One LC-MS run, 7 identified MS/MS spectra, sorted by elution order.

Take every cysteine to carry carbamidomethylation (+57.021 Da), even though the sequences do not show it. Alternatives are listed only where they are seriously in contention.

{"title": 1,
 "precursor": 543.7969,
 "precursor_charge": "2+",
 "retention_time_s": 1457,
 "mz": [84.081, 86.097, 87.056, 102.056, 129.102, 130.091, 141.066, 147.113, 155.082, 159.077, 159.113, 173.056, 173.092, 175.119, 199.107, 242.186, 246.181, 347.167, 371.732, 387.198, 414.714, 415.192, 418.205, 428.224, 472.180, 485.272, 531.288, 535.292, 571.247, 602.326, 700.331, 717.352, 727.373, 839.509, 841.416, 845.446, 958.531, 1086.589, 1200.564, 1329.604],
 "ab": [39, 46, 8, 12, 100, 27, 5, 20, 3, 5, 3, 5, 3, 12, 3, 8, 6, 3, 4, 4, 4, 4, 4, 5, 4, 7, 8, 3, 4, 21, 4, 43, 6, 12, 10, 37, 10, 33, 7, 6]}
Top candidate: GALKDAGNNVK
Certainty: 0.99
Chemical formula: C45H79N15O16 | Calculated mass: 1085.5829 Da | Backbone bonds with an ion: 8 of 10 | Measured neutral mass: 1085.579 Da
Assignments: {"129.10": "y1-H2O", "86.10": "imm. L/I", "717.35": "y7", "84.08": "imm. K-NH3", "845.45": "y8", "1086.59": "prec", "602.33": "y6", "147.11": "y1", "841.42": "b9", "958.53": "y9", "242.19": "internal LK", "531.29": "y5", "87.06": "imm. N", "485.27": "b5", "246.18": "y2", "727.37": "b8", "700.33": "y7-NH3", "414.71": "y8-NH3 2+"}

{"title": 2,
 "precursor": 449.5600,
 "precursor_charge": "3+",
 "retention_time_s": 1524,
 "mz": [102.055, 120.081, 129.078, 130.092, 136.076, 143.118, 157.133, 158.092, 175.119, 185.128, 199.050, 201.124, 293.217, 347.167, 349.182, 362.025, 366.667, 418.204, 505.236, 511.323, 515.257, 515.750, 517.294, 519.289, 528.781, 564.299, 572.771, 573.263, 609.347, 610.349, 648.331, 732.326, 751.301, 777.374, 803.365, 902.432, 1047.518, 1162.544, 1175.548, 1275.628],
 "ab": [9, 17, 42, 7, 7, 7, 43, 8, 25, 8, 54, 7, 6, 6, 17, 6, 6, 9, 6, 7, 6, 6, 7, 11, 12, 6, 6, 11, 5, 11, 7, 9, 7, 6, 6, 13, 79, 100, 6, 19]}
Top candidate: ALDNREEAVSSR
Certainty: 0.99
Chemical formula: C53H91N19O22 | Calculated mass: 1345.6586 Da | Backbone bonds with an ion: 8 of 11 | Protein: FRIGIDA-like protein (LOC112278108, A0A2K1ICL8) | Measured neutral mass: 1345.658 Da
Assignments: {"1162.54": "y10", "1047.52": "y9", "157.13": "a2", "175.12": "y1", "1275.63": "y11", "349.18": "y3", "573.26": "y10-NH3 2+", "519.29": "y5", "102.06": "imm. E", "185.13": "b2", "158.09": "y1-NH3", "648.33": "y6", "572.77": "y10-H2O 2+", "515.75": "y9-NH3 2+", "515.26": "y9-H2O 2+", "777.37": "y7"}

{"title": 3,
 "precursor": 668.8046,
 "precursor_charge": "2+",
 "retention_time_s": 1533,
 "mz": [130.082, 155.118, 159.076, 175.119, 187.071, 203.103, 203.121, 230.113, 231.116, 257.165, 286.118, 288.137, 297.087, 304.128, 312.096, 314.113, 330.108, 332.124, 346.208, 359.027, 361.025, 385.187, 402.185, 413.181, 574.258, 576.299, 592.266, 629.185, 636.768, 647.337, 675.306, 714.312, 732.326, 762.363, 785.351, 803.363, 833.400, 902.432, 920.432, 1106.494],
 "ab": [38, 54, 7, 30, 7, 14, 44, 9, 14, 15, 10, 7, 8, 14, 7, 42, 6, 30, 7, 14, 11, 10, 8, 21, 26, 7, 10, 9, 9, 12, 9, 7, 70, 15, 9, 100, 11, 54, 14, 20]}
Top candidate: VMGESADATEQAK
Certainty: 0.99
Chemical formula: C53H89N15O23S | Calculated mass: 1335.5976 Da | Backbone bonds with an ion: 8 of 12 | Protein: Mg-protoporphyrin IX chelatase (LOC112292484, A9SD10) | Measured neutral mass: 1335.595 Da
Assignments: {"203.12": "a2", "1106.49": "y11", "762.36": "y7", "231.12": "b2", "920.43": "y9", "647.34": "y6", "833.40": "y8", "346.21": "y3", "576.30": "y5", "288.14": "b3"}

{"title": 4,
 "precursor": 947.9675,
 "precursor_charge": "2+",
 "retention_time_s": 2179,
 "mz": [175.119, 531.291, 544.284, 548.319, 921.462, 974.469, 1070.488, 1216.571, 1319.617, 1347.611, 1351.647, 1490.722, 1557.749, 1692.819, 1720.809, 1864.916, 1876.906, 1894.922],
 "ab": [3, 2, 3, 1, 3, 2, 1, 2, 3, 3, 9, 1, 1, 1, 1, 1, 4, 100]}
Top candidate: SGSGVRPGFEGGQMPLYR
Certainty: 0.90
Chemical formula: C82H127N25O25S | Calculated mass: 1893.9156 Da | Backbone bonds with an ion: 6 of 17 | Measured neutral mass: 1893.920 Da
Assignments: {"1894.92": "prec", "1351.65": "y12", "1347.61": "b14", "921.46": "y8", "544.28": "b6", "1319.62": "a14", "175.12": "y1", "1216.57": "b13", "531.29": "y4-NH3", "974.47": "b10", "1490.72": "y13-NH3", "1720.81": "b17", "1692.82": "a17", "548.32": "y4", "1557.75": "b16"}

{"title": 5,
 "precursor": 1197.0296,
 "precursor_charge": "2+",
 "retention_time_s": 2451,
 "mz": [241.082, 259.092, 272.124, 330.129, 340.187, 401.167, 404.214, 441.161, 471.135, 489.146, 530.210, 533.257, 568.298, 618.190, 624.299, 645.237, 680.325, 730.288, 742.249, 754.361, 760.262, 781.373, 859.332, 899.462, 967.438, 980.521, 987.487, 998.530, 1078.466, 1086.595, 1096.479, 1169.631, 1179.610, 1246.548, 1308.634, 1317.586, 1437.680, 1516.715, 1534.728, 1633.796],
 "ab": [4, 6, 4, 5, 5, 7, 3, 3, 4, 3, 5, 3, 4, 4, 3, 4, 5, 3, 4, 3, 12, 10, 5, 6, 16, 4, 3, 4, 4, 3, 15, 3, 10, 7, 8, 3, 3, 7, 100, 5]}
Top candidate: AAEEEDDVPELVEGETFEDAAK
Certainty: 0.99
Chemical formula: C101H153N23O44 | Calculated mass: 2392.0442 Da | Backbone bonds with an ion: 14 of 21 | Protein: Nascent polypeptide-associated complex subunit beta (LOC112292623, A0A2K1JDJ4) | Measured neutral mass: 2392.045 Da
Assignments: {"1534.73": "y14", "967.44": "y9", "1096.48": "y10", "760.26": "b7", "781.37": "y7", "1308.63": "y12", "401.17": "b4", "1516.72": "y14-H2O", "259.09": "internal EE", "859.33": "b8", "340.19": "internal PEL", "1633.80": "y15", "530.21": "b5", "680.33": "y6", "330.13": "internal AEE", "241.08": "internal EE-H2O", "645.24": "b6", "742.25": "b7-H2O", "272.12": "b3", "1078.47": "y10-H2O", "568.30": "internal PELVE", "489.15": "internal EEDD", "404.21": "y4", "1437.68": "y13", "533.26": "y5"}

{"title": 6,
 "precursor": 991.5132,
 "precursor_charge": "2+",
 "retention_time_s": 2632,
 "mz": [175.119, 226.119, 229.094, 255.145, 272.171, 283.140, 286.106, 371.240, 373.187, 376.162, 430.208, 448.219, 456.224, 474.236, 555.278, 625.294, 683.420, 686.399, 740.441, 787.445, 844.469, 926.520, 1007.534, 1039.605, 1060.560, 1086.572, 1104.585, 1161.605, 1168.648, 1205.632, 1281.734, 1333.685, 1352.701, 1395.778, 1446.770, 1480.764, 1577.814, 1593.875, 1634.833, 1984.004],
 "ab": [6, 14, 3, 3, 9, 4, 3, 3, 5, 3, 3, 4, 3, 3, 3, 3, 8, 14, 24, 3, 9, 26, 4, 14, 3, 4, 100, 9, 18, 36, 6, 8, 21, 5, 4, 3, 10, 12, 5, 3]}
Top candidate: FSLGPQFTPYGTPAFVPR
Certainty: 0.99
Chemical formula: C96H136N22O24 | Calculated mass: 1981.0098 Da | Backbone bonds with an ion: 13 of 17 | Protein: Spatacsin C-terminal domain-containing protein (LOC112288036, A0A2K1JYX4) | Measured neutral mass: 1981.012 Da
Assignments: {"1104.59": "y10", "1205.63": "y11", "1352.70": "y12", "686.40": "y6", "226.12": "internal PQ", "1577.81": "y14", "272.17": "y2", "844.47": "y8", "175.12": "y1", "1634.83": "y15", "373.19": "internal PQF", "283.14": "internal GPQ", "1007.53": "y9", "1086.57": "y10-H2O", "1480.76": "y13", "371.24": "y3", "430.21": "internal GPQF", "787.45": "y7", "474.24": "internal PQFT", "255.15": "y2-NH3"}
Another precursor seems to contribute: DSTSPTNLEIWGPGQLLR/2 at m/z 992.51, with y6 683.42, y7 740.44, y8 926.52, y9 1039.61, y10 1168.65, y11 1281.73, y12 1395.78, y14 1593.88

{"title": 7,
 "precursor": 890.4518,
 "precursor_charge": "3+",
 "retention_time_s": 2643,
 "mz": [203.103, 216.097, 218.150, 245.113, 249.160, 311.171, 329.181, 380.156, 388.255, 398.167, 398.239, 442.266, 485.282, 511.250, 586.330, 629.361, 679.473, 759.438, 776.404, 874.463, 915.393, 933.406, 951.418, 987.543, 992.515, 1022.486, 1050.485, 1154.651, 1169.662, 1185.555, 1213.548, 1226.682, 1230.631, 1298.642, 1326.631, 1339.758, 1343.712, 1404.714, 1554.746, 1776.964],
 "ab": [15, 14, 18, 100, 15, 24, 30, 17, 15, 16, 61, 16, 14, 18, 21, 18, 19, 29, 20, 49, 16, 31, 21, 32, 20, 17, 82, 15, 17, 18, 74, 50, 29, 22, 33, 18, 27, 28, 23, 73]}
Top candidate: YRDAENTTVYILDQLDGNSLAVAK
Certainty: 0.90
Chemical formula: C116H185N31O41 | Calculated mass: 2668.3344 Da | Backbone bonds with an ion: 11 of 23 | Protein: Rhodanese domain-containing protein (LOC112273511, A0A2K1IV25) | Measured neutral mass: 2668.334 Da
Assignments: {"1050.49": "b9", "1213.55": "b10", "874.46": "y9", "1326.63": "b11", "987.54": "y10", "933.41": "b8-H2O", "1230.63": "y12", "759.44": "y8", "1343.71": "y13", "1554.75": "b13", "1298.64": "a11", "951.42": "b8", "1185.56": "a10", "218.15": "y2", "1022.49": "a9", "388.26": "y4", "203.10": "internal TT", "216.10": "internal NT"}
Another precursor seems to contribute: ISQIIGPVLDVTFPPGK/2 at m/z 891.01, with b3 329.18, y4 398.24, b4 442.27, y11 1169.66, y12 1226.68, y13 1339.76

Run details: Proteolysis: trypsin. The mass spectrometer used for acquisition was Q Exactive.